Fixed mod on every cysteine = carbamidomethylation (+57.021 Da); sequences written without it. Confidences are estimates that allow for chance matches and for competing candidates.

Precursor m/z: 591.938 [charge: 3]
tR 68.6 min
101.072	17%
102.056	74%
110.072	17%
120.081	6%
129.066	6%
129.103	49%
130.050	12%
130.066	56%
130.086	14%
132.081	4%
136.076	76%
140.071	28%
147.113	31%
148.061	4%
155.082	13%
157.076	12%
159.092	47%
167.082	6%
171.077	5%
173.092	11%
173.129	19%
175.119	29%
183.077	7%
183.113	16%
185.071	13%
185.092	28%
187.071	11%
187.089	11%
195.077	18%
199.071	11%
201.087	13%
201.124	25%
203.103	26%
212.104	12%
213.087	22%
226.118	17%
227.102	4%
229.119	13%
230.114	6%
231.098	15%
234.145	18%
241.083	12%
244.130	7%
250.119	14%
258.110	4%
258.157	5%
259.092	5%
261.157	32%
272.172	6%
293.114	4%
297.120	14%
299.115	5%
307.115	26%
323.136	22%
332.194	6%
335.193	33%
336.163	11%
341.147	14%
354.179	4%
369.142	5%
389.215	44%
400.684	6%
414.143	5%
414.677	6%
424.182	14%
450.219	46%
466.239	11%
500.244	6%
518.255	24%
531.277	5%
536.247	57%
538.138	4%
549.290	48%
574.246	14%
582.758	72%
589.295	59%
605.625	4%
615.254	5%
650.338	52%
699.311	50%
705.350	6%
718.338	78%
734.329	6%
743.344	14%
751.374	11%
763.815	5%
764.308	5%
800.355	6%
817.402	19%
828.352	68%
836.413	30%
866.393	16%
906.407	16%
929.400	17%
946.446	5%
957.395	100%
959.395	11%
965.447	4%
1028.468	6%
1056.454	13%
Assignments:
m/z 147.113: y1 +K
m/z 261.157: y2 +N
m/z 332.194: y3 +A
m/z 389.215: y4 +G
m/z 518.255: y5 +E
m/z 589.295: y6 +A
m/z 718.338: y7 +E
m/z 817.402: y8 +V
m/z 946.446: y9 +E
m/z 258.157: b2 +TR
m/z 536.247: b4 +YD
m/z 699.311: b5 +Y
m/z 828.352: b6 +E
m/z 414.677: b6 2+
m/z 957.395: b7 +E
m/z 1056.454: b8 +V
m/z 129.103: y1-H2O
m/z 130.086: y1-NH3
m/z 244.130: y2-NH3
m/z 500.244: y5-H2O
m/z 800.355: a6
m/z 929.400: a7
m/z 1028.468: a8
m/z 258.110: internal AEG
m/z 102.056: immonium E
m/z 136.076: immonium Y
Putative peptide: TRYDYEEVEAEGANK, 99%
Modifications: none | Bond coverage: 12 of 14 | From protein: Phosphoglucomutase-1 (PGM1, P36871) | Precursor neutral mass: 1772.792 Da | Order taken from the database: T1-R2, Y3-D4

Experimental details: Organism: Homo sapiens. Experimental condition: method: Q Exactive, LC-MS/MS. The peptide ions were fragmented by HCD.